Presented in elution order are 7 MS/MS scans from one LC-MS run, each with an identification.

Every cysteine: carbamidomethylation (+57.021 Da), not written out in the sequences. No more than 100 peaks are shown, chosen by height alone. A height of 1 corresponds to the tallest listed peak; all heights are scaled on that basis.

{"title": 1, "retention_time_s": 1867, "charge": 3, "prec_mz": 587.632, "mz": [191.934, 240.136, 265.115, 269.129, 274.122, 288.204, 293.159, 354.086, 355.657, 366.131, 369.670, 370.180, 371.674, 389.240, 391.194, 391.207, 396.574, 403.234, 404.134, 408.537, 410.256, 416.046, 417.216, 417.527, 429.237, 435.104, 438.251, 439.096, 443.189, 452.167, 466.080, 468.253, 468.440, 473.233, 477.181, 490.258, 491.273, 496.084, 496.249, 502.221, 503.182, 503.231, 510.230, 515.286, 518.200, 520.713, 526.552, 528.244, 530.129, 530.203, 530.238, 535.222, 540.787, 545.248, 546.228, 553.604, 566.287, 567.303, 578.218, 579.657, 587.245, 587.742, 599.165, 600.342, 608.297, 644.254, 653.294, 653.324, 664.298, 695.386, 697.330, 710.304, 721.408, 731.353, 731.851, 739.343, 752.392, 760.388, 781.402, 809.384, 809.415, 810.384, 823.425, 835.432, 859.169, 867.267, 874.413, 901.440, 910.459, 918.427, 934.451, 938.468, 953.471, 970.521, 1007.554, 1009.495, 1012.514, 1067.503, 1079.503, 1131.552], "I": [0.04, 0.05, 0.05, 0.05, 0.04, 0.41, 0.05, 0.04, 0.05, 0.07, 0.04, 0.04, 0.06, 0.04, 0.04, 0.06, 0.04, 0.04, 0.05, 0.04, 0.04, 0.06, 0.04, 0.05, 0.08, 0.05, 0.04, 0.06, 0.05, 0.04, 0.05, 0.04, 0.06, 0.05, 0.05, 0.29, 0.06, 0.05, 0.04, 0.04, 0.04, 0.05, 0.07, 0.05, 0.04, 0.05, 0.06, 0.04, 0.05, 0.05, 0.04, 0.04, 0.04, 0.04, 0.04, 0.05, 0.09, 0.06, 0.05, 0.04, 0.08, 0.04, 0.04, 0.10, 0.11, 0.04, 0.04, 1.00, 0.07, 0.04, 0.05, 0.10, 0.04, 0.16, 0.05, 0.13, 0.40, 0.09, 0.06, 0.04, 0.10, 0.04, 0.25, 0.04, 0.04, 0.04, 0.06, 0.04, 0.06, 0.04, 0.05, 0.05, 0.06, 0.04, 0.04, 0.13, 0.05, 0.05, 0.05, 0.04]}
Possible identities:
1. SLVHEKDEAVYSDIR, probability 0.99
Monoisotopic mass: 1759.8741 Da
Backbone bonds with an ion: 10 of 14
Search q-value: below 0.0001
Marked peaks: y2 +IR (288.204); y3 +D (403.234); y4 +S (490.258); y5 +Y (653.324); y6 +V (752.392); y7 +A (823.425); y9 +DE (1067.503); y12 2+ +HEK (731.353); b5 (566.287); b7 +KD (809.415); b8 +E (938.468); b9 +A (1009.495); y4-NH3 (473.233); y8-H2O (934.451); b9-H2O 2+ (496.249); a8 (910.459); int(YSD) (366.131); int(HEKD) (510.230); y12 2+ isotope (731.851)

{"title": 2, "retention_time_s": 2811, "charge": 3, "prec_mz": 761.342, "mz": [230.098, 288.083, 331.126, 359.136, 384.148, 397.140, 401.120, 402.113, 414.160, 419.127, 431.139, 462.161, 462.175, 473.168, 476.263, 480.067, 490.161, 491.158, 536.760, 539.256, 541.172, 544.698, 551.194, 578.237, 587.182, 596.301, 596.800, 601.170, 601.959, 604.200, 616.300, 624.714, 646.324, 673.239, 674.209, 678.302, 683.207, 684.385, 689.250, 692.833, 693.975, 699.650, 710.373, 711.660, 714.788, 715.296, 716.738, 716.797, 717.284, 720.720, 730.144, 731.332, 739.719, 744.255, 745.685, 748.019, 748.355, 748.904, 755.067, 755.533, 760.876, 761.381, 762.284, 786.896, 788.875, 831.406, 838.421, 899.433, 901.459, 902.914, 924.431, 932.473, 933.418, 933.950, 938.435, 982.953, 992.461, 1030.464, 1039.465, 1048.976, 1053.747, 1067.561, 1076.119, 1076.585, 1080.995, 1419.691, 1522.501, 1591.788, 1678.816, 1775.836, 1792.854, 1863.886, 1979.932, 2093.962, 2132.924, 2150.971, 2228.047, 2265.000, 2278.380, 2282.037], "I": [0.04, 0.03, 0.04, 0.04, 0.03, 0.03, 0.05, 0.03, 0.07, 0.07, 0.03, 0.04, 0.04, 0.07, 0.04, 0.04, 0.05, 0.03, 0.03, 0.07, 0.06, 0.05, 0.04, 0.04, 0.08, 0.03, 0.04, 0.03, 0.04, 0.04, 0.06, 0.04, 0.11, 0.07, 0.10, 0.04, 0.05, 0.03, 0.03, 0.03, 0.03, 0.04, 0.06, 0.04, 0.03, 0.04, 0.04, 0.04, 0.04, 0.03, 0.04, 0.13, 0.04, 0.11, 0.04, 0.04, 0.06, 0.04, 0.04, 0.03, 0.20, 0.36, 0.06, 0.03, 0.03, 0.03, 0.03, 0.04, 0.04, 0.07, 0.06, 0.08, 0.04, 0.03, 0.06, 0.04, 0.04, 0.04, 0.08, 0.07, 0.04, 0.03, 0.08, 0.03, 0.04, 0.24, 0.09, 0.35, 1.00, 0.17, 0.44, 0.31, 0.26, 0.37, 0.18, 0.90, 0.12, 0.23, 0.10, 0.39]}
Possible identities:
1. MGDDANSATQTLSECEAGLRR, probability 0.90
Monoisotopic mass: 2281.0063 Da
Backbone bonds with an ion: 9 of 20
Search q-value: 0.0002
Marked peaks: y9 2+ (539.256); y11 2+ +TL (646.324); y12 +Q (1419.691); y14 +AT (1591.788); y15 +S (1678.816); y16 +N (1792.854); y17 +A (1863.886); y19 +DD (2093.962); y20 +G (2150.971); b4 (419.127); b5 +A (490.161); b6 +N (604.200); y6-NH3 (684.385); y15-NH3 2+ (831.406); y16-NH3 (1775.836); y20-H2O (2132.924); b4-H2O (401.120); b6-NH3 (587.182); b7-NH3 (674.209); b8-H2O (744.255); int(GDD) (288.083)

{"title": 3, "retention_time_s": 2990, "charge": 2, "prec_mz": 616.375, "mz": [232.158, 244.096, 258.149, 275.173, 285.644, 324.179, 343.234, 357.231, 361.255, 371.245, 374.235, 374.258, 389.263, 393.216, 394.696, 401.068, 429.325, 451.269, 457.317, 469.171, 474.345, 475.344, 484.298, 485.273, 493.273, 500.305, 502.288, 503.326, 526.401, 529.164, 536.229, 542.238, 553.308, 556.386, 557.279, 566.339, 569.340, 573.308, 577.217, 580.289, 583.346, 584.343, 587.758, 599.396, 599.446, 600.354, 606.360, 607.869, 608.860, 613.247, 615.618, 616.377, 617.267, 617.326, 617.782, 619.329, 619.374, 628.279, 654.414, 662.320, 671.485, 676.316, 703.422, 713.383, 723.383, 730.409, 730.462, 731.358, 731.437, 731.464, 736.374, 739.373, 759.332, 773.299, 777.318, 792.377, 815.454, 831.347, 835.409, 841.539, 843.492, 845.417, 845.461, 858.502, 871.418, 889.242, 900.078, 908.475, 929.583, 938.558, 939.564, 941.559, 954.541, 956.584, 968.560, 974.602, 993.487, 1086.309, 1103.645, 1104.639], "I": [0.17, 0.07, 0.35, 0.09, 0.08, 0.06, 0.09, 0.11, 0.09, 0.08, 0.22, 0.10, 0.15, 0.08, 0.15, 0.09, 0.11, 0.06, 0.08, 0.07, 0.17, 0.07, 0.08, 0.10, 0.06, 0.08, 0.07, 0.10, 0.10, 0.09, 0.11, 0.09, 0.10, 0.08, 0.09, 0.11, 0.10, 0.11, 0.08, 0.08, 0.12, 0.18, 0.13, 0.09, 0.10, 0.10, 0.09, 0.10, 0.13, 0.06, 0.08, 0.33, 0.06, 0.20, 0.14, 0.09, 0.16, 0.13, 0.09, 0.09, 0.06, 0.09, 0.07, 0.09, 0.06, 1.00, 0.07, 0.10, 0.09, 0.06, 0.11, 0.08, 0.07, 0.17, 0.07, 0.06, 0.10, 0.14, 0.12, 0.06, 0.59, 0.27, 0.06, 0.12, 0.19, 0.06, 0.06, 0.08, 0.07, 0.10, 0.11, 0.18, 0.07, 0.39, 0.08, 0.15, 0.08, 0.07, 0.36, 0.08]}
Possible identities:
1. KFLILDQVQK, probability 0.99
Monoisotopic mass: 1230.7336 Da
Backbone bonds with an ion: 7 of 9
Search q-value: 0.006
Marked peaks: y2 +QK (275.173); y3 +V (374.235); y6 +LDQ (730.409); y7 +I (843.492); y8 +L (956.584); y9 +F (1103.645); b6 (730.462); b7 +Q (858.502); y2-NH3 (258.149); y4-NH3 (485.273); y6-NH3 (713.383); y8-H2O (938.558); b3-H2O (371.245); b8-H2O (939.564); a3 (361.255); prec-NH3 2+ (607.869); prec 2+ (616.377); b6 isotope (731.464); y9 isotope (1104.639)

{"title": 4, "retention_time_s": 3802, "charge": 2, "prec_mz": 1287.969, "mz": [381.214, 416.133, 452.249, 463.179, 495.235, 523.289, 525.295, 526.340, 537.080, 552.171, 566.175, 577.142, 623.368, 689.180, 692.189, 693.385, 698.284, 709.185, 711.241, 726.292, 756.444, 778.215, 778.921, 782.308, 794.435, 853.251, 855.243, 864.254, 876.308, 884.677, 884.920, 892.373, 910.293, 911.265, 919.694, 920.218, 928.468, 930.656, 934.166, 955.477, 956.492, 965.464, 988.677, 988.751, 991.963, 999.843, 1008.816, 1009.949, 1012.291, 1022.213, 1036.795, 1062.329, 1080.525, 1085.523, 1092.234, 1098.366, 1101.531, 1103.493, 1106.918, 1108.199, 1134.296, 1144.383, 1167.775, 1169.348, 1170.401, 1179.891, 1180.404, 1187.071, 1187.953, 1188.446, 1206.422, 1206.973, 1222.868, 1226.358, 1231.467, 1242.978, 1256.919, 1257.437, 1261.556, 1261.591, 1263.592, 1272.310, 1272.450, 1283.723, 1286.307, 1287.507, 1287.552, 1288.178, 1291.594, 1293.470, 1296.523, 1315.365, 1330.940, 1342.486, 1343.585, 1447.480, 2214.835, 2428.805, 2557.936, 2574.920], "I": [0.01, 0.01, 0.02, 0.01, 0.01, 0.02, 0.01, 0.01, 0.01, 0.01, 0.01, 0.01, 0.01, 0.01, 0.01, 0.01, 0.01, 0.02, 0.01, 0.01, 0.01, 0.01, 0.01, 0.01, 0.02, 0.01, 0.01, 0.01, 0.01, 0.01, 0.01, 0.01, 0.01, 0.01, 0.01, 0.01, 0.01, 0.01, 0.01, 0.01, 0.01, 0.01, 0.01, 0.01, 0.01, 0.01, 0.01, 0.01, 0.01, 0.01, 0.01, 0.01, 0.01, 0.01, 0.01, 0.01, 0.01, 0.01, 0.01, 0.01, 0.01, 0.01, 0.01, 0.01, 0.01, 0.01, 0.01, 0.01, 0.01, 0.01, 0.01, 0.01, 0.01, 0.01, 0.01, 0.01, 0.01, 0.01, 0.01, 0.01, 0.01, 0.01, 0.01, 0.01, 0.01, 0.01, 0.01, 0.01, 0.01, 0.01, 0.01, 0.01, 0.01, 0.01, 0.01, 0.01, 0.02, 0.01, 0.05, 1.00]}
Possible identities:
1. DSCACDSGGDCECFCTAVAAYAK, probability 0.90
Monoisotopic mass: 2573.9226 Da
Backbone bonds with an ion: 11 of 22
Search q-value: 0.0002
Marked peaks: y3 +YAK (381.214); y4 +A (452.249); y5 +A (523.289); y7 +AV (693.385); y8 +T (794.435); y10 +FC (1101.531); y11 +C (1261.556); y20 2+ (1106.918); b6 (709.185); b8 +SG (853.251); b22 (2428.805); b7-H2O (778.215); prec (2574.920)

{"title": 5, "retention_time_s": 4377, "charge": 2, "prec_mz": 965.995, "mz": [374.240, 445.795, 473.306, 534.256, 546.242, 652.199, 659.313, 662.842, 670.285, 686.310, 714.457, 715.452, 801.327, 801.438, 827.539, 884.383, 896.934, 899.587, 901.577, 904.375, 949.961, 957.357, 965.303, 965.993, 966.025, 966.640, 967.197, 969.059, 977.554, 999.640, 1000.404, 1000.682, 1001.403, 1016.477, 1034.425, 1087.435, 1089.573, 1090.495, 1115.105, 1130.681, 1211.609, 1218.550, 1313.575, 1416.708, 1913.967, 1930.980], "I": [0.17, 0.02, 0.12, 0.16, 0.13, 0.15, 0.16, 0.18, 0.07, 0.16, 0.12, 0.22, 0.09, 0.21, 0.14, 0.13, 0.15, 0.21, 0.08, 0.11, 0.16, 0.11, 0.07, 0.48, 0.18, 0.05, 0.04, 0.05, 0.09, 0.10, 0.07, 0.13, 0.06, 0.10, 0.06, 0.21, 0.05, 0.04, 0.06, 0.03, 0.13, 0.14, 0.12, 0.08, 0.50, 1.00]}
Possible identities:
1. SLENNQDMTAIQIVNLK, probability 0.90
Monoisotopic mass: 1929.9830 Da
Backbone bonds with an ion: 7 of 16
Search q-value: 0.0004
Marked peaks: y3 +NLK (374.240); y4 +V (473.306); y6 +QI (714.457); y7 +I (827.539); y9 +TA (999.640); y10 +M (1130.681); b6 (686.310); b7 +D (801.327); b10-NH3 (1087.435)

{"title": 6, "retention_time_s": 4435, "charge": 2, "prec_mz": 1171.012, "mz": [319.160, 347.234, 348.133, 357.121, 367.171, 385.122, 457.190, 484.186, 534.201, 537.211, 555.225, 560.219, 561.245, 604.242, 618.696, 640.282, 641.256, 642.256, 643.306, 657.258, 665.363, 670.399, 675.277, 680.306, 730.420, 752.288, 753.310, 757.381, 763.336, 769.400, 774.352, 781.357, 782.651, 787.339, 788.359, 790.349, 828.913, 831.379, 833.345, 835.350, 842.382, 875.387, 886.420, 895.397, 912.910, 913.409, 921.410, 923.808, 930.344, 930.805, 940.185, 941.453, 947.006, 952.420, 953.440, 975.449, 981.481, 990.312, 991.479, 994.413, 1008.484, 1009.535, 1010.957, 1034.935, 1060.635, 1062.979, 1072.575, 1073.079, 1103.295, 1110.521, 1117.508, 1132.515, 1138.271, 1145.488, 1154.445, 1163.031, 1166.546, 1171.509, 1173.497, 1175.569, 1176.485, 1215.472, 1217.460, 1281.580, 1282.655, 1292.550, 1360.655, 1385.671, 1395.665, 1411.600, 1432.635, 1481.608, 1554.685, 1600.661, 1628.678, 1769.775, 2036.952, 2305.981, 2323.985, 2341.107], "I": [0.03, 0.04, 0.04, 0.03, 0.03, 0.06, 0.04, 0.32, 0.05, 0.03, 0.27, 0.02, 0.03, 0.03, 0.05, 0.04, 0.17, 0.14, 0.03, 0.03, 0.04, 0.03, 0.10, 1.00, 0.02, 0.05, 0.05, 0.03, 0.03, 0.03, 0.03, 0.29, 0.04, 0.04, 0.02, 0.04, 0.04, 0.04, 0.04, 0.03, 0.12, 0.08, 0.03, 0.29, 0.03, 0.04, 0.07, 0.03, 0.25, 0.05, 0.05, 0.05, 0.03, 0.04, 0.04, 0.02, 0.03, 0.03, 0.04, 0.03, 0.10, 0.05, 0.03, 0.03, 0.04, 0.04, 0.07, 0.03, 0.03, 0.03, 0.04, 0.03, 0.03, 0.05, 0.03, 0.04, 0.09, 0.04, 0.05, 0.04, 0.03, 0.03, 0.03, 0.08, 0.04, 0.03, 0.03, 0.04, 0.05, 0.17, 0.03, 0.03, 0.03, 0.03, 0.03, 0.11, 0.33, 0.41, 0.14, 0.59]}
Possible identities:
1. CGSPVASQCIDGTLNTPECFK, probability 0.90
Monoisotopic mass: 2340.0185 Da
Backbone bonds with an ion: 9 of 20
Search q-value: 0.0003
Marked peaks: y5 (680.306); y6 +T (781.357); y7 +N (895.397); y8 +L (1008.484); y10 +GT (1166.546); y11 +D (1281.580); y13 +CI (1554.685); y15 +SQ (1769.775); y18 +PVA (2036.952); b8 (787.339); y6-H2O (763.336); b9-NH3 (930.344); b12-NH3 (1215.472); int(PECF) (534.201)

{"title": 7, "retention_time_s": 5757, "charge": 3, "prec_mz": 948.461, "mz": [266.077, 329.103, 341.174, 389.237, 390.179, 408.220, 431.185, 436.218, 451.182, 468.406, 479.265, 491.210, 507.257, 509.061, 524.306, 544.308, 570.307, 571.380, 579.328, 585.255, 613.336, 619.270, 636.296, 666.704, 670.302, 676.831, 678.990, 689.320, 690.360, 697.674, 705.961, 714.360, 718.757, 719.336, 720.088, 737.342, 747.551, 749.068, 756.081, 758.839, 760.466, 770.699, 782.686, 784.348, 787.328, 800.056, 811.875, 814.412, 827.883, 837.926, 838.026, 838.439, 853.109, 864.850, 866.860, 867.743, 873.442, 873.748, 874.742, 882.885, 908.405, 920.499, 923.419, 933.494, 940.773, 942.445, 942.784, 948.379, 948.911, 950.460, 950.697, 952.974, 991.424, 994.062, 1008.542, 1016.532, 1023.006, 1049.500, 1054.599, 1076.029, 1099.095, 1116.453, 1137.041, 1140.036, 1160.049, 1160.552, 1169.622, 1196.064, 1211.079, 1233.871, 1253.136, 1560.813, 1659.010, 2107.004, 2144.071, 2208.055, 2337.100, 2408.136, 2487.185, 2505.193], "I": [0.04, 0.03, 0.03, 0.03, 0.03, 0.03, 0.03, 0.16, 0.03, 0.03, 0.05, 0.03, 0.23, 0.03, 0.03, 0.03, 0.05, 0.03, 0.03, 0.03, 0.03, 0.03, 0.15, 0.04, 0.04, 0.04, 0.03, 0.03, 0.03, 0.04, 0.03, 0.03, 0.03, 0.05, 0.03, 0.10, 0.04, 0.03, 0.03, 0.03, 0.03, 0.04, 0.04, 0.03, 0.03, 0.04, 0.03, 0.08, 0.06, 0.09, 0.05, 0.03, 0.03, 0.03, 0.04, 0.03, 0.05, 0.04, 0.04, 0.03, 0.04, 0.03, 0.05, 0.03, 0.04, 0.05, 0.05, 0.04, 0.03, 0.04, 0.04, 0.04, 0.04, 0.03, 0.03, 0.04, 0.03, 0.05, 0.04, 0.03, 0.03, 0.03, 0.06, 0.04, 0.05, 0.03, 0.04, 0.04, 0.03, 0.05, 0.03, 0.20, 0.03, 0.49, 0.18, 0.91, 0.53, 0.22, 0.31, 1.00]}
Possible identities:
1. (pyro)-QLNPAETGEM(ox)VDGDRLEWLFGPLEK, probability 0.90
Monoisotopic mass: 2842.3484 Da
Backbone bonds with an ion: 8 of 24
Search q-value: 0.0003
Marked peaks: y3 +LEK (389.237); y14 2+ (837.926); y18 (2107.004); y19 +T (2208.055); y20 +E (2337.100); y21 +A (2408.136); y22 +P (2505.193); y23 3+ +N (873.748); b4 (436.218); b5 +A (507.257); b6 +E (636.296); b7 +T (737.342); y19-CH4SO (2144.071); y20-H2O 2+ (1160.049); y21-NH3 2+ (1196.064); y22-H2O (2487.185); b6-NH3 (619.270); b7-H2O (719.336); a4 (408.220); prec-H2O 3+ (942.445); prec-H2O 3+ isotope (942.784); y20-H2O 2+ isotope (1160.552)

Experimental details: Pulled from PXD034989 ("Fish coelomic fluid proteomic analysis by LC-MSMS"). Digestion of the proteins employed trypsin. Acquired on timsTOF Pro.